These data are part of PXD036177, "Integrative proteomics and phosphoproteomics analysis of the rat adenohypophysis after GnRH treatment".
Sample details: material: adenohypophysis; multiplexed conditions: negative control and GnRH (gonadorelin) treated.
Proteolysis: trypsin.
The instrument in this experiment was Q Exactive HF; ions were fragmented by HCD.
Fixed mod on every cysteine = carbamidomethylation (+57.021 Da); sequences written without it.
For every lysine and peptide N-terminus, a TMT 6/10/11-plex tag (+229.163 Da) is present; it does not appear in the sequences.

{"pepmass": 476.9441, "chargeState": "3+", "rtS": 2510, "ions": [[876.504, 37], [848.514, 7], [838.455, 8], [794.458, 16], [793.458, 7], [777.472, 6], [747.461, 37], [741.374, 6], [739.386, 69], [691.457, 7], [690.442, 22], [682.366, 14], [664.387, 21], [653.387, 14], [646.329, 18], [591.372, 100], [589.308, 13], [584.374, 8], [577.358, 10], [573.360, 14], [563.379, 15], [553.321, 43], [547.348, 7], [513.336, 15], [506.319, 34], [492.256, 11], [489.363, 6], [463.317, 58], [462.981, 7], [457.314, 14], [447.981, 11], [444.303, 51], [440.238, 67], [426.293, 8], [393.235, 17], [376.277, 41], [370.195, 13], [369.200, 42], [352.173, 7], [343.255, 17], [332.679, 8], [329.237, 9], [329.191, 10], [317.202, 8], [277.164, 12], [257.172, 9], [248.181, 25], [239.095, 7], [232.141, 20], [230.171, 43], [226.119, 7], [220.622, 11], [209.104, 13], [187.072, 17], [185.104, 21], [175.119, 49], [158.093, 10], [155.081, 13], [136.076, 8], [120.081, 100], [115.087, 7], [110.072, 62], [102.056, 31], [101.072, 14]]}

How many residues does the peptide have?
Peptide length = 11 residues.

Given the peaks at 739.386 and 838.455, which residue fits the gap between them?
Gap: 99.069 | Match: valine (V) | Residue mass: 99.068

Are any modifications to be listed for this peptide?
None.

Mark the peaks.
175.119 y1 +R
232.141 y2 +G
369.200 y3 +H
185.104 y3^2
440.238 y4 +A
220.622 y4^2
553.321 y5 +L
277.164 y5^2
682.366 y6 +E
739.386 y7 +G
370.195 y7^2
838.455 y8 +V
343.255 b1 +L
444.303 b2 +T
591.372 b3 +F
690.442 b4 +V
747.461 b5 +G
876.504 b6 +E
158.093 y1-NH3
352.173 y3-NH3
332.679 y6-H2O^2
426.293 b2-H2O
573.360 b3-H2O
563.379 a3
848.514 a6
187.072 internal-GE
209.104 internal-AH
102.056 Imm-E
110.072 Imm-H
120.081 Imm-F
230.171 intact tag

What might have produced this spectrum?
LTFVGELAHGR, secure, 99%
Probable co-eluting peptide: YIFQGPYGPR [z=3] - y3 329.191, y4 492.256, b2 506.319, y5 589.308, y6 646.329, b3 653.387